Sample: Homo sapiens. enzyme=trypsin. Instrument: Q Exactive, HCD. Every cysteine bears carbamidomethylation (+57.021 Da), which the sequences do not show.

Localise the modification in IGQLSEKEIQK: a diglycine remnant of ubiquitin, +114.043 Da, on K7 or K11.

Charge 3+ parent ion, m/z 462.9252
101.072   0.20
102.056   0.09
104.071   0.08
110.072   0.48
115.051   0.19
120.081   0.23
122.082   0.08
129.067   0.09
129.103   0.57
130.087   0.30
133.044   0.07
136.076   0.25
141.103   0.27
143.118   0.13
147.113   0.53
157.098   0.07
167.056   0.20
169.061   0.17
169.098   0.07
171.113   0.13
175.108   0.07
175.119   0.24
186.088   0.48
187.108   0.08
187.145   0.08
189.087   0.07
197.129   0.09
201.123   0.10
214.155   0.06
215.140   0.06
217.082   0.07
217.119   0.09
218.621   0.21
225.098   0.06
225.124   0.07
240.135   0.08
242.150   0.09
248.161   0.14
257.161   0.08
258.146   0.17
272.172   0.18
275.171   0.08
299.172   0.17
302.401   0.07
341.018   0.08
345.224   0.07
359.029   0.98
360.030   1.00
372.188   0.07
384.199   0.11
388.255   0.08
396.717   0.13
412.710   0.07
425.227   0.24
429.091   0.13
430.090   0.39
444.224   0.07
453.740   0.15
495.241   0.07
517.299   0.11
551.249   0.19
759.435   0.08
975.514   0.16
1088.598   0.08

Evidence: y1 at 147.113, y3 at 388.255 and y4 at 517.299. Fits K7. Does not fit K11. Assigned site K7: IGQLSEK[GG]EIQK.

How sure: 99%
Identified fragments: 101.07 (Q immonium); 102.06 (E immonium); 129.10 (y1-18); 130.09 (y1-17); 143.12 (a2); 147.11 (y1); 171.11 (b2); 257.16 (y2-18); 258.15 (y2-17); 275.17 (y2); 299.17 (b3); 388.26 (y3); 517.30 (y4); 759.44 (y5); 975.51 (y7); 1088.60 (y8)